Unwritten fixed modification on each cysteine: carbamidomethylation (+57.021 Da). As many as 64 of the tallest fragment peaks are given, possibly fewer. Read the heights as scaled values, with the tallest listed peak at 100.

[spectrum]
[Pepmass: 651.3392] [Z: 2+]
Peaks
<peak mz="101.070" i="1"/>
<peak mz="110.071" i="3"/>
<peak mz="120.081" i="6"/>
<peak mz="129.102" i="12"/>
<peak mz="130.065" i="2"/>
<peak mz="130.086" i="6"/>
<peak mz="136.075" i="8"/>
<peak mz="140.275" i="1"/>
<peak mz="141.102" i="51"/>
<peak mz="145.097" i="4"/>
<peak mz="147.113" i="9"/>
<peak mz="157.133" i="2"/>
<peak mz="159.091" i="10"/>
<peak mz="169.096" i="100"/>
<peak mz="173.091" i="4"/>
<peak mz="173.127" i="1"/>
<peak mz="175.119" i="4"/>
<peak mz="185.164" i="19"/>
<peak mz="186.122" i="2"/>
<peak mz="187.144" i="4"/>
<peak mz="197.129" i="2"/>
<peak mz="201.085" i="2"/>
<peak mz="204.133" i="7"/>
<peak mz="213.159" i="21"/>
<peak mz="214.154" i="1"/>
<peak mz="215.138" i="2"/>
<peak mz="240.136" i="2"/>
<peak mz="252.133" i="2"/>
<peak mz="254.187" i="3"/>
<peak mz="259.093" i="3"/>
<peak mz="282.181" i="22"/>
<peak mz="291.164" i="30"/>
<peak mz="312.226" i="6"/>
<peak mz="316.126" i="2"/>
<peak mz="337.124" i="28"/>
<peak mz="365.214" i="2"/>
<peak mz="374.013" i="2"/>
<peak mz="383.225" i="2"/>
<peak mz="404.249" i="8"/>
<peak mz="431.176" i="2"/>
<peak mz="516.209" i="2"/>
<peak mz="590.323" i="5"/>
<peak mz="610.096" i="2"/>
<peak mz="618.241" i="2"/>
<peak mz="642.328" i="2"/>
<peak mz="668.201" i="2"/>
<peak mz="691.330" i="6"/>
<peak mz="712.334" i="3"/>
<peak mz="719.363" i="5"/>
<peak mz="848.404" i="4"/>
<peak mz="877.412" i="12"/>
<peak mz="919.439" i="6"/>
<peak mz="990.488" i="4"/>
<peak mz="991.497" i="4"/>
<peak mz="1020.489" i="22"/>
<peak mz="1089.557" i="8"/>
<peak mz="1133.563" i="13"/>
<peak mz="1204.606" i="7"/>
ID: PALTTEEWVAGK (high)
Mods: none
Error: -1.9 ppm
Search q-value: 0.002
Protein match: Coronin (DASC09_038360, A0AAV5QPL8)
Location: 381-392
What each peak is:
129.102 → y1-H2O
130.086 → y1-NH3
141.102 → a2
147.113 → y1
159.091 → immonium W
169.096 → b2
186.122 → y2-H2O
187.144 → int. LT-CO
197.129 → int. LT-H2O
204.133 → y2
215.138 → int. LT
254.187 → a3
282.181 → b3
316.126 → int. EW
365.214 → b4-H2O
383.225 → b4
642.328 → parent-H2O++
919.439 → y8
1020.489 → y9
1133.563 → y10
1204.606 → y11

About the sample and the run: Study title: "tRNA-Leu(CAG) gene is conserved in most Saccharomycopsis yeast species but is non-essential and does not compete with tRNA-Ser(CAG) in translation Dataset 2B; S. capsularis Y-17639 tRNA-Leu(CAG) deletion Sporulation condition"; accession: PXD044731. The sample comes from Saccharomycopsis capsularis. Sample details: strain: NRRL Y-17639; genotype: tRNA-Leu(CAG) deletion; material: cells; treatment: sporulation condition; medium: YM agar; time: 24 days at 25 °C. Protein digestion was performed with trypsin. MS/MS acquired on Q Exactive. Where isotope peaks gave a fragment's charge, it was converted to its singly charged m/z.